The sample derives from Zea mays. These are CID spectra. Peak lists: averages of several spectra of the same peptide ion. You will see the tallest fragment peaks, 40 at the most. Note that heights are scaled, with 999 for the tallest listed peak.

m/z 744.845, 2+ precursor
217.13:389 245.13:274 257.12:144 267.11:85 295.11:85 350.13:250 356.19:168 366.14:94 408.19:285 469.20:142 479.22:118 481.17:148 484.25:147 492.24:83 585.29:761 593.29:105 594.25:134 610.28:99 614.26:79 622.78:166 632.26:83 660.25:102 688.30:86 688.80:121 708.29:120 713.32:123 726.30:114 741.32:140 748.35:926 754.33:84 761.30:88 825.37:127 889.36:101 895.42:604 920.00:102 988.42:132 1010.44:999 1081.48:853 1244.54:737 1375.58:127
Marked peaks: y2 +TH 257.12, y3 +V 356.19, y4 +Q 484.25, y5 +T 585.29, y6 +Y 748.35, y7 +F 895.42, y8 +D 1010.44, y9 +A 1081.48, y10 +Y 1244.54, y10 2+ 622.78, y11 +M 1375.58, y11 2+ 688.30, b2 +IM 245.13, b3 +Y 408.19, b4 +A 479.22, b5 +D 594.25, b6 +F 741.32, y10-NH3 2+ 614.26, a2 217.13, a6 713.32, int MY-CO 267.11, int MY 295.11, int YAD 350.13, int MYA 366.14, int MYAD 481.17, int YTQV 492.24, y11 2+ isotope 688.80
Best match: IMYADFYTQVTH, probability 0.99
Theoretical neutral mass: 1487.6755 Da; Matched intensity: 85%; Bond coverage: 10 of 11